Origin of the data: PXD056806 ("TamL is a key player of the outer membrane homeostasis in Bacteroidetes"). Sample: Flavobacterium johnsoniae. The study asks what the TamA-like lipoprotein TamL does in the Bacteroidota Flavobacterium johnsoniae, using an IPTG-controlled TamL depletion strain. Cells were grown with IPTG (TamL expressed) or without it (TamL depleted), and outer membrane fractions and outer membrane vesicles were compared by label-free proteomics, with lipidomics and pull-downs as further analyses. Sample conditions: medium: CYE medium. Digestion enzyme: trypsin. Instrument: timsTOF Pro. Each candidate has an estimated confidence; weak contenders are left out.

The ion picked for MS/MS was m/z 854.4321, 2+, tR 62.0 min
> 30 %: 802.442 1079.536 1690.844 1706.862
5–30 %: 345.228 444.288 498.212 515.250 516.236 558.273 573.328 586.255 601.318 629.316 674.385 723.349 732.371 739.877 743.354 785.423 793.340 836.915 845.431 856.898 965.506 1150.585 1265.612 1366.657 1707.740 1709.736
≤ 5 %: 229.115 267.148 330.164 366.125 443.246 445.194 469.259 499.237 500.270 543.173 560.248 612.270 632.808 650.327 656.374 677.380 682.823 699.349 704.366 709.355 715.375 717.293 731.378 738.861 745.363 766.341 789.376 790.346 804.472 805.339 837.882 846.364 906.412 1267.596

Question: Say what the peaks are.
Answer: y3 +LGR = 345.228, y4 +V = 444.288, y5 +E = 573.328, y6 +T = 674.385, y7 +Q = 802.442, y8 +Y = 965.506, y9 +N = 1079.536, y10 +A = 1150.585, y11 +N(+0.98) = 1265.612, y12 +T = 1366.657, b2 +LD = 229.115, b4 +IT = 443.246, b5 +N(+0.98) = 558.273, b6 +A = 629.316, b7 +N = 743.354, b8 +Y = 906.412, y6-H2O = 656.374, y7-NH3 = 785.423, y13-H2O²⁺ = 731.378, y14-NH3²⁺ = 789.376, a6 = 601.318, p-H2O²⁺ = 845.431, int. DIT = 330.164, int. DITN(+0.98) = 445.194

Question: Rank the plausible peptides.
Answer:
1. LDITN(+0.98)ANYQTEVLGR | 99%

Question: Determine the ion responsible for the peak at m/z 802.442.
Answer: Peak at m/z 802.442, assigned y7: the last 7 residues (QTEVLGR), charge 1+.